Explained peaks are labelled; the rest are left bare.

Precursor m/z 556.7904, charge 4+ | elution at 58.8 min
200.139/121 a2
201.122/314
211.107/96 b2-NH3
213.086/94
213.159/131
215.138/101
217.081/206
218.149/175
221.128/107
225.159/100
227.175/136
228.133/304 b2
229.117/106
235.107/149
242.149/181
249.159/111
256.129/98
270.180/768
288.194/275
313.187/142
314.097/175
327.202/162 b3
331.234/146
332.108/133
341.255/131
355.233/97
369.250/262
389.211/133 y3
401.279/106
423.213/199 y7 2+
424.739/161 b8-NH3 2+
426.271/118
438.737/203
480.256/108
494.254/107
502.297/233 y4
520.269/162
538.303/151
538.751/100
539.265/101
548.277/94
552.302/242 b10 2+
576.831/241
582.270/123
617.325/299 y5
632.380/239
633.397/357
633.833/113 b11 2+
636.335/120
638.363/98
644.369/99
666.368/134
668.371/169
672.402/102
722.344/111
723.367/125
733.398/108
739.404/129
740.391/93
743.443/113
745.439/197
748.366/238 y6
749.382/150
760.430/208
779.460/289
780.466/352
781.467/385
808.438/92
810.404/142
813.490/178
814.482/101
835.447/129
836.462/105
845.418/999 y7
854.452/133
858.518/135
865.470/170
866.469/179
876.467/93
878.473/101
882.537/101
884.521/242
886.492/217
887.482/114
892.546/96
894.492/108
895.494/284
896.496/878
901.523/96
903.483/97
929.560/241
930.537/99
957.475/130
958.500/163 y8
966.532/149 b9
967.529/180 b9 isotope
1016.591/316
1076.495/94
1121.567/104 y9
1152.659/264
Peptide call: VQVIRPGDTHYLPMDIVDR
Chance of being right: 99%
Modified residues: none; Elemental formula: C98H158N28O29S; Matched intensity: 21%; Bonds covered: 10 of 18; Residues whose order the peaks leave open: V1-Q2, I4-T9, V17-R19

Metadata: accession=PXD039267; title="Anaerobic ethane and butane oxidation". Conditions of this sample: organism: enrichment culture dominated by Candidatus Alkanivorans nitratireducens; material: enrichment culture cells; treatment: butane and nitrate; time: Phase 2 (nitrite reduction after nitrate depletion); setting: anaerobic bioreactor. Digestion enzyme: trypsin. The fragmentation method was HCD, and the measurements were made on Q Exactive.